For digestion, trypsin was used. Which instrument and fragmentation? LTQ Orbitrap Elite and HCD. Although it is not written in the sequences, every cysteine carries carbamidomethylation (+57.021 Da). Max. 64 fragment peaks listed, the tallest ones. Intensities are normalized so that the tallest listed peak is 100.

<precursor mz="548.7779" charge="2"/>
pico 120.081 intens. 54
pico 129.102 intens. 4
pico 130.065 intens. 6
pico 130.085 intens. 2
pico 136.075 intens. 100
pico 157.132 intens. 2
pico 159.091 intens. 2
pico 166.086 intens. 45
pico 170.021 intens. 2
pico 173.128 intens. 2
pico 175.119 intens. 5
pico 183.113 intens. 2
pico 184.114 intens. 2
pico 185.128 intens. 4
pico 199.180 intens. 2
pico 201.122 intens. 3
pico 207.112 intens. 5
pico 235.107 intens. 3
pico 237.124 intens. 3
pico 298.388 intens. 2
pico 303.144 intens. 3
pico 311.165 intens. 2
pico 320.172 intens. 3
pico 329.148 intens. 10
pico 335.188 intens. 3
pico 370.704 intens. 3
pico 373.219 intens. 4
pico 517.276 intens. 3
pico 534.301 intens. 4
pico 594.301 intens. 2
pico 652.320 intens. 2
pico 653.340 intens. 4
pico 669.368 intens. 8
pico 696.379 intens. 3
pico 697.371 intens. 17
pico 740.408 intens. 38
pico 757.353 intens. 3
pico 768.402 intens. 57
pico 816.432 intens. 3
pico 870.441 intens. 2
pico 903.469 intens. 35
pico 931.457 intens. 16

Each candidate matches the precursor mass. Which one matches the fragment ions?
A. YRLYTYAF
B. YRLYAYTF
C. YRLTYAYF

Answer: C

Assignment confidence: near certain, 98%
Marked peaks: imm. Y = 136.075, b6+ = 768.402, imm. F = 120.081, y1+ = 166.086, a6+ = 740.408, a7+ = 903.469, b5+ = 697.371, b7+ = 931.457, y2+ = 329.148, a5+ = 669.368, internal-YA-CO = 207.112, b4+ = 534.301, b2-NH3+ = 303.144, b4-NH3+ = 517.276, internal-YA = 235.107, b2+ = 320.172